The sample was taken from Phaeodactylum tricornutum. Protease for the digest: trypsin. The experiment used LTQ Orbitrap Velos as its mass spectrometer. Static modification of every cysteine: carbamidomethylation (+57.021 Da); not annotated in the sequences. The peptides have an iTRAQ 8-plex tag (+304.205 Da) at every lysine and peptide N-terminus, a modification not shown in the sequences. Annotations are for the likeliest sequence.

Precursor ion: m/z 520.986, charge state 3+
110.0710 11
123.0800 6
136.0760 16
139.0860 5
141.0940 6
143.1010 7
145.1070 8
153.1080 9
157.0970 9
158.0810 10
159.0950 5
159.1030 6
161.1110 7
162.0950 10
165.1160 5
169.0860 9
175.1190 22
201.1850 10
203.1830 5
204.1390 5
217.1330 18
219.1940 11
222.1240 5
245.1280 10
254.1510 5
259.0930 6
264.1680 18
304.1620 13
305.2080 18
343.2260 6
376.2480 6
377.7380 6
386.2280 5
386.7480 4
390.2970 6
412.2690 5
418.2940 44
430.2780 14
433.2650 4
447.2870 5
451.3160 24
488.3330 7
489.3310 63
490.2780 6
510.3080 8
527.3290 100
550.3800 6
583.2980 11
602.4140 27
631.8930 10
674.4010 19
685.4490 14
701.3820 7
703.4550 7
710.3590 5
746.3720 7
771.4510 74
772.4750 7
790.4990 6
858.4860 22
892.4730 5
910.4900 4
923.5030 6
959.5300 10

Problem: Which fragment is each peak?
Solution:
y1	175.1190
y4	430.2780
y5	527.3290
y5²⁺	264.1680
y6	674.4010
y7	771.4510
y7²⁺	386.2280
y8	858.4860
y9	959.5300
b1	418.2940
b2	489.3310
b3	602.4140
b4	703.4550
b5	790.4990
y4-H2O	412.2690
y5-NH3	510.3080
b4-H2O	685.4490
b5-H2O	772.4750
a1	390.2970
internal GV	157.0970
internal PF-CO	217.1330
internal PF	245.1280
internal PGV	254.1510

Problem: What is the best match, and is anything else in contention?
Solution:
1) LALTSPFPGVVR, probability 99%

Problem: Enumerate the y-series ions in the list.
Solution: y1, y4, y5, y6, y7, y8 and y9.

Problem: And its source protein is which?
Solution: Ribosomal RNA methyltransferase FtsJ domain-containing protein (PTTT1_LOCUS32778, A0A8J9TR88), residues 115 to 126.